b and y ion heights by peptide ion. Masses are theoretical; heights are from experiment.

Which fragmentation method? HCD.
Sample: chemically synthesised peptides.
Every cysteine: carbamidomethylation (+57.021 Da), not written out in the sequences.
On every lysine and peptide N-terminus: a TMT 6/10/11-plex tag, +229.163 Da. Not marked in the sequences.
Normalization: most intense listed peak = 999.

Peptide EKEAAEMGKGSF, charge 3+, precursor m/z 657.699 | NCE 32
{"mz": 104.0514, "i": 20} Imm-M, {"mz": 166.0863, "i": 140} y1, {"mz": 253.1183, "i": 40} y2, {"mz": 358.7390, "i": 90} b2²⁺, {"mz": 359.2128, "i": 130} b1, {"mz": 423.2603, "i": 569} b3²⁺
{"mz": 428.2334, "i": 50} y6²⁺, {"mz": 458.7788, "i": 500} b4²⁺, {"mz": 494.2974, "i": 509} b5²⁺, {"mz": 558.8187, "i": 999} b6²⁺, {"mz": 624.3389, "i": 370} b7²⁺, {"mz": 652.8497, "i": 170} b8²⁺
{"mz": 667.3976, "i": 110} y4, {"mz": 724.4191, "i": 380} y5, {"mz": 806.9421, "i": 150} y11²⁺, {"mz": 831.4786, "i": 40} b9²⁺, {"mz": 855.4596, "i": 370} y6, {"mz": 984.5022, "i": 170} y7
{"mz": 987.5875, "i": 50} b5, {"mz": 1055.5393, "i": 110} y8, {"mz": 1116.6301, "i": 70} b6, {"mz": 1126.5764, "i": 110} y9, {"mz": 1247.6707, "i": 30} b7, {"mz": 1255.6190, "i": 30} y10

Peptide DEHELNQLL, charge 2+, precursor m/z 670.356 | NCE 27
{"mz": 245.1860, "i": 20} y2, {"mz": 345.1971, "i": 10} b1, {"mz": 370.6743, "i": 40} b4²⁺, {"mz": 373.2445, "i": 20} y3, {"mz": 427.2163, "i": 40} b5²⁺, {"mz": 484.2378, "i": 150} b6²⁺
{"mz": 487.2875, "i": 10} y4, {"mz": 548.2670, "i": 999} b7²⁺, {"mz": 604.8091, "i": 460} b8²⁺, {"mz": 611.2986, "i": 30} b3, {"mz": 740.3412, "i": 50} b4, {"mz": 853.4253, "i": 60} b5
{"mz": 967.4683, "i": 50} b6, {"mz": 1095.5269, "i": 10} b7

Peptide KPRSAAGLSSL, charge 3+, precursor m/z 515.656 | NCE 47
{"mz": 132.1019, "i": 649} y1, {"mz": 219.1339, "i": 430} y2, {"mz": 294.2177, "i": 70} b1²⁺, {"mz": 306.1660, "i": 20} y3, {"mz": 342.7441, "i": 20} b2²⁺, {"mz": 420.7946, "i": 80} b3²⁺
{"mz": 464.3106, "i": 40} b4²⁺, {"mz": 499.8292, "i": 100} b5²⁺, {"mz": 535.3478, "i": 270} b6²⁺, {"mz": 563.8585, "i": 999} b7²⁺, {"mz": 587.4281, "i": 180} b1, {"mz": 620.4005, "i": 150} b8²⁺
{"mz": 663.9165, "i": 60} b9²⁺, {"mz": 1126.7097, "i": 70} b7